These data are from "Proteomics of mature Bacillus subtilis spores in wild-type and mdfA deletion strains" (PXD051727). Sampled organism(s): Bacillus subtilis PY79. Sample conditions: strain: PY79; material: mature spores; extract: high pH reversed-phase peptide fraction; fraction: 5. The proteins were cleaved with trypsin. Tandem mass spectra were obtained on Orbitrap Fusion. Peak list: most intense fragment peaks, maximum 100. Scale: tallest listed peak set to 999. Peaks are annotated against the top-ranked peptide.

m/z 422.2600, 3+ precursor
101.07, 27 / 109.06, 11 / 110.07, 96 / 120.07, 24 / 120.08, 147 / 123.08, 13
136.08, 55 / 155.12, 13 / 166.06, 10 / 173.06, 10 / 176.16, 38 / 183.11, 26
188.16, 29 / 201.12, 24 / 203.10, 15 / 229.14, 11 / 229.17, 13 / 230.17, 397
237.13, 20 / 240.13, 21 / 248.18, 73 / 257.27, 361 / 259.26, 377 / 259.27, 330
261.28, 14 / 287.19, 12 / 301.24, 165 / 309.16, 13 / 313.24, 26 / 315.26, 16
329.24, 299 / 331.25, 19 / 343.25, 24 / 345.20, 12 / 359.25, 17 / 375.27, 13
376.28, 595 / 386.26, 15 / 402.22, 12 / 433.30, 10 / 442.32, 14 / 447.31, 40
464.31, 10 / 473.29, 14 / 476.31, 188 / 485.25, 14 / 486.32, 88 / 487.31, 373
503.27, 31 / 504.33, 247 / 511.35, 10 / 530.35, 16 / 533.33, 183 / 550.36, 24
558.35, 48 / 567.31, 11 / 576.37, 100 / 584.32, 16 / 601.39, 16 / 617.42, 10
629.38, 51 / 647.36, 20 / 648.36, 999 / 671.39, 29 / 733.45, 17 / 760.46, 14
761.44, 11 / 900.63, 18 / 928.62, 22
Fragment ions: 648.36 -> b4, 376.28 -> y1, 230.17 -> tag ion, 487.31 -> y2-NH3, 329.24 -> b1, 504.33 -> y2, 476.31 -> b2, 533.33 -> b3, 301.24 -> a1, 120.08 -> immonium F, 486.32 -> y2-H2O, 101.07 -> immonium Q, 359.25 -> y1-NH3, 733.45 -> a5, 761.44 -> b5, 617.42 -> y3, 173.06 -> internal GD
Candidate: (tmt)-VFGDLQK(tmt)
ID confidence: confident, 98%
Mods: a TMT 6/10/11-plex tag on the N-terminus and a TMT 6/10/11-plex tag on K7 | Calculated monoisotopic mass: 1263.7593 Da | Mass error: -0.9 ppm | Cleavages seen: 6 of 6 | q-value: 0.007 | Protein: Uncharacterized protein YqhO (yqhO, P54513) | Protein positions: 113-119 | Residues the ladder does not order: none